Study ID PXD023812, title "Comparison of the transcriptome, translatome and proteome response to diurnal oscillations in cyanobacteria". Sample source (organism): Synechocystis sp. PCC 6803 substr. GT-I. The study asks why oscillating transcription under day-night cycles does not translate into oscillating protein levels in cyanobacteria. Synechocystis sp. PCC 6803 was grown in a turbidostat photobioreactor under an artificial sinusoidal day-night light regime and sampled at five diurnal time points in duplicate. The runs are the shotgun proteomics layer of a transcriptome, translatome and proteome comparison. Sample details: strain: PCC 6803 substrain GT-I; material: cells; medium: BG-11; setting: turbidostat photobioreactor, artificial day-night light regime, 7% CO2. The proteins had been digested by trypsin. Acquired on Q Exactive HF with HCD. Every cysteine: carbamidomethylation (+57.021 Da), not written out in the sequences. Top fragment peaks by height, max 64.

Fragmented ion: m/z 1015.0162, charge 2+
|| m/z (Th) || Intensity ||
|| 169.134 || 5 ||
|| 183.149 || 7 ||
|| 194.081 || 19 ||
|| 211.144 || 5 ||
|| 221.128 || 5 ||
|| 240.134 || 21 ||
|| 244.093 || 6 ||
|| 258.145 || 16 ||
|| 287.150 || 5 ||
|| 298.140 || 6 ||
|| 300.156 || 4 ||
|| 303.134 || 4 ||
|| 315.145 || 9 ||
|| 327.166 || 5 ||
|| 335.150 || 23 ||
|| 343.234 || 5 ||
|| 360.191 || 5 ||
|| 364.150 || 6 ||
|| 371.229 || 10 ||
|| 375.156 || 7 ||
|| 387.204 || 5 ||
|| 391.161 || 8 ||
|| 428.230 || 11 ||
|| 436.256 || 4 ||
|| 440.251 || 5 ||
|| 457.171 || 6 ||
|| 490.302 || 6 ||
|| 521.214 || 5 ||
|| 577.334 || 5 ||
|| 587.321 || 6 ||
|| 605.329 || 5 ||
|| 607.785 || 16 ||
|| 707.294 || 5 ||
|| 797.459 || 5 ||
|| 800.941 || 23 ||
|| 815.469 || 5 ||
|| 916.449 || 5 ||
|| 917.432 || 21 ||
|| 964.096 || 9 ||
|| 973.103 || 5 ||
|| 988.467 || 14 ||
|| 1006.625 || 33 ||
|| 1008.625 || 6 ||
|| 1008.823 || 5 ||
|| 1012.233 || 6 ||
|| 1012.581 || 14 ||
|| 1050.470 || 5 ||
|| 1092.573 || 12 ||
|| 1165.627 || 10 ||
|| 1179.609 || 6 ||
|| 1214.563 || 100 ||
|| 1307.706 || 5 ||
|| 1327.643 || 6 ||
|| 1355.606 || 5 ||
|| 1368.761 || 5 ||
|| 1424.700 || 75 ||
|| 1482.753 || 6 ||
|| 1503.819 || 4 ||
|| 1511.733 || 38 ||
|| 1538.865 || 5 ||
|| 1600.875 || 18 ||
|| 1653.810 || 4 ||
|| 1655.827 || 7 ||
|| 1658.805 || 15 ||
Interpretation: GSLLFSPIPEAPLWADCR (confidence 0.99)
Modified residues: only the fixed ones | Chemical formula: C93H141N23O26S | Backbone bonds with an ion: 11 of 17 | Protein: Mannosyl transferase (rfbW, Q55745) | Location: 85-102 | Protein's organism: Synechocystis sp. | Neutral mass: 2028.018 Da
Peaks accounted for: 183.149: int PI-CO, 211.144: int PI, 240.134: b3-H2O, 258.145: b3, 298.140: int PEA, 335.150: y2, 343.234: a4, 371.229: b4, 521.214: y4, 577.334: a6, 587.321: b6-H2O, 605.329: b6, 607.785: y10++, 707.294: y5, 797.459: b8-H2O, 815.469: b8, 917.432: y7, 988.467: y8, 1214.563: y10, 1327.643: y11, 1424.700: y12, 1511.733: y13, 1658.805: y14